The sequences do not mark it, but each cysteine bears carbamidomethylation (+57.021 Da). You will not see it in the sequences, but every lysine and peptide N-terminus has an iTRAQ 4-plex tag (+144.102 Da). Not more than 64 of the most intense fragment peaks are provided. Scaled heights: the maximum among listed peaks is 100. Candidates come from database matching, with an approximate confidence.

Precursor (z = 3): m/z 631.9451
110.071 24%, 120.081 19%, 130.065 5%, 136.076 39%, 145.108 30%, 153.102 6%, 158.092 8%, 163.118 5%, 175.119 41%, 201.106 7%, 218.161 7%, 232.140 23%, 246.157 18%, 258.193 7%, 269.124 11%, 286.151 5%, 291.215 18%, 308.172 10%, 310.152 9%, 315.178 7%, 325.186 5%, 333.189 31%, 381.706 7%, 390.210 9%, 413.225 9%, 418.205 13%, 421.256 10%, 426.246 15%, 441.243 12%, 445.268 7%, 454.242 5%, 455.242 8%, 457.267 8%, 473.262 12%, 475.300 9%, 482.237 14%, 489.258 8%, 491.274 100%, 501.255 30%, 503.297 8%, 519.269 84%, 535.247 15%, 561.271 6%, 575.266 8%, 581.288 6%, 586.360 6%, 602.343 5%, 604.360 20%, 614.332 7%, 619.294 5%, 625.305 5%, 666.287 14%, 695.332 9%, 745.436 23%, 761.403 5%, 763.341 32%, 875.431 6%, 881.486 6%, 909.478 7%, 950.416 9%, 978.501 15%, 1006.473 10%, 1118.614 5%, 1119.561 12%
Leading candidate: YICNEGSYPMSTDGR
Estimated confidence: almost certain, 98%
Modified residues: only the fixed ones
Calculated monoisotopic mass: 1892.8155 Da
Mass error: -1.1 ppm
Matched intensity: 26%
Observed mass: 1892.813 Da
Specificity: one end was not made by the enzyme
Assigned peaks:
110.071 24% "none", 120.081 19% "none", 130.065 5% "none", 136.076 39% "immonium Y", 145.108 30% "intact tag", 153.102 6% "none", 158.092 8% "y1-NH3", 163.118 5% "none", 175.119 41% "y1", 201.106 7% "none", 218.161 7% "none", 232.140 23% "y2", 246.157 18% "none", 258.193 7% "none", 269.124 11% "none", 286.151 5% "none", 291.215 18% "none", 308.172 10% "b1", 310.152 9% "none", 315.178 7% "none", 325.186 5% "none", 333.189 31% "none", 381.706 7% "none", 390.210 9% "none", 413.225 9% "none", 418.205 13% "none", 421.256 10% "b2", 426.246 15% "none", 441.243 12% "none", 445.268 7% "none", 454.242 5% "none", 455.242 8% "none", 457.267 8% "none", 473.262 12% "none", 475.300 9% "none", 482.237 14% "none", 489.258 8% "none", 491.274 100% "none", 501.255 30% "none", 503.297 8% "none", 519.269 84% "none", 535.247 15% "y5", 561.271 6% "none", 575.266 8% "none", 581.288 6% "b3", 586.360 6% "none", 602.343 5% "none", 604.360 20% "none", 614.332 7% "none", 619.294 5% "none", 625.305 5% "none", 666.287 14% "y6", 695.332 9% "b4", 745.436 23% "none", 761.403 5% "none", 763.341 32% "y7", 875.431 6% "none", 881.486 6% "none", 909.478 7% "none", 950.416 9% "b7-H2O", 978.501 15% "none", 1006.473 10% "none", 1118.614 5% "none", 1119.561 12% "none"

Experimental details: Material from Mus musculus was analysed. The sample: material: sperm; itraq mix: Cmtm4 knockout and wild type. Digest: trypsin. Instrument of acquisition: Q Exactive.